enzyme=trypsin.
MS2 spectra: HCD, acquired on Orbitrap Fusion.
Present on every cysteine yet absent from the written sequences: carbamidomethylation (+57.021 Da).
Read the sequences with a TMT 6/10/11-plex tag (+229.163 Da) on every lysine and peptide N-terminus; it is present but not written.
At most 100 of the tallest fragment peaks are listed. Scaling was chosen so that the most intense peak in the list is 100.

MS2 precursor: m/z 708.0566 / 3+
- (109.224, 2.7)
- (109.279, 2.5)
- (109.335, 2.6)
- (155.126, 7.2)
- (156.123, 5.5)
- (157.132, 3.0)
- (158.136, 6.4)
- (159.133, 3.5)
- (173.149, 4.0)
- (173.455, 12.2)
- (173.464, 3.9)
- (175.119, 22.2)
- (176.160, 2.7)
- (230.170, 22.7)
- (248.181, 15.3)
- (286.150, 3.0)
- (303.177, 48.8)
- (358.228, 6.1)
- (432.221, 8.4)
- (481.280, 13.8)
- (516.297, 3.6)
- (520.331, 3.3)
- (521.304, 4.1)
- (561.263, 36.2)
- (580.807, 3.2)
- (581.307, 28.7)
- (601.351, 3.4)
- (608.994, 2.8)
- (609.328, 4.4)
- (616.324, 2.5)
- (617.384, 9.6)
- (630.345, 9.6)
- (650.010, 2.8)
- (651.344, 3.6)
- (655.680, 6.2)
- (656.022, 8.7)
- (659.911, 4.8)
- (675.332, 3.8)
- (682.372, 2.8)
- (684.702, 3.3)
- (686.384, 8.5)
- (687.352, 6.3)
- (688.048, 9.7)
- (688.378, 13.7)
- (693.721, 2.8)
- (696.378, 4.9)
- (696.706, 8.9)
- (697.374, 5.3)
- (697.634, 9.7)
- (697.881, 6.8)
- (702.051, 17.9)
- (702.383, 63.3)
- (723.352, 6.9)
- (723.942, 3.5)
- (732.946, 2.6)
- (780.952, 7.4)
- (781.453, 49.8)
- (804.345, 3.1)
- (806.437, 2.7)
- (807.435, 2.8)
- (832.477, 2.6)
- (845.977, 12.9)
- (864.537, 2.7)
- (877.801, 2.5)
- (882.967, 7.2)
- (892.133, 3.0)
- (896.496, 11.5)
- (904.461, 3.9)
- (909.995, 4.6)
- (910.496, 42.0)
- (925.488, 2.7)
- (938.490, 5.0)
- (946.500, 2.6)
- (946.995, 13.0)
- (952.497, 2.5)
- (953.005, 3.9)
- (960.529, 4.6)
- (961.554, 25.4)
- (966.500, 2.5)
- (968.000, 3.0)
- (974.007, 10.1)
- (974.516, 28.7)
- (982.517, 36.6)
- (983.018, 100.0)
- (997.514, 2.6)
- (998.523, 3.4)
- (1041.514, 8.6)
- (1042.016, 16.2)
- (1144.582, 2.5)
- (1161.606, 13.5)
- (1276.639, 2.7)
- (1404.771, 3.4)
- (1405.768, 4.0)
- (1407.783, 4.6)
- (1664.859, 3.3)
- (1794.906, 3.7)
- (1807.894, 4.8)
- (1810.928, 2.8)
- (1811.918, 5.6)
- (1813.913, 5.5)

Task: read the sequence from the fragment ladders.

Precursor (3+) at m/z 708.0566: neutral mass 2121.148 Da.

We read the y series from the C-terminus, starting from water plus a proton (19.018):
y1 175.119: +156.101 = R
y2 303.177: +128.058 = Q
y3 432.221: +129.044 = E
y4 561.263: +129.042 = E
y6 804.345: +243.082 = maybe D + Q, or E + N, or G + W; order not shown
y7 1161.606: +357.261 = K(+229.16)
y8 1276.639: +115.033 = D
Last y ion to MH+: 845.52 = a gap, left open

Beginning at a proton (1.007), read the b ions from the N-terminus:
b1 358.228: +357.221 = Q with the terminal +229.16
b(n) 961.554: +603.326 = a gap, left open

Across the two ladders, b 358.228 to the complement of y 1276.639: 488.30 = maybe K(+229.16) + M; order not shown

Result: Q<gap 488.30>DK<gap 243.082>EEQR, incomplete where a mass is shown.

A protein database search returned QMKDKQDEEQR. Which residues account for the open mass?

Gap 488.30 -> MK[+229.1629] (488.298)
Gap 243.082 -> QD (243.086)
Total: 2121.146 Da calculated, 2121.148 Da from the precursor.

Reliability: 0.99
Peak assignments: 175.12: y_1 | 303.18: y_2 | 432.22: y_3 | 561.26: y_4 | 804.35: y_6 | 1161.61: y_7 | 581.31: y_7^2 | 1276.64: y_8 | 882.97: y_10^2 | 358.23: b_1 | 961.55: b_4 | 481.28: b_4^2 | 659.91: b_5^2 | 723.94: b_6^2 | 781.45: b_7^2 | 845.98: b_8^2 | 910.50: b_9^2 | 974.52: b_10^2 | 286.15: y_2-NH3 | 1144.58: y_7-NH3 | 702.05: precursor-H2O^3 | 702.38: precursor-NH3^3 | 601.35: int(DKQ) | 230.17: cleaved tag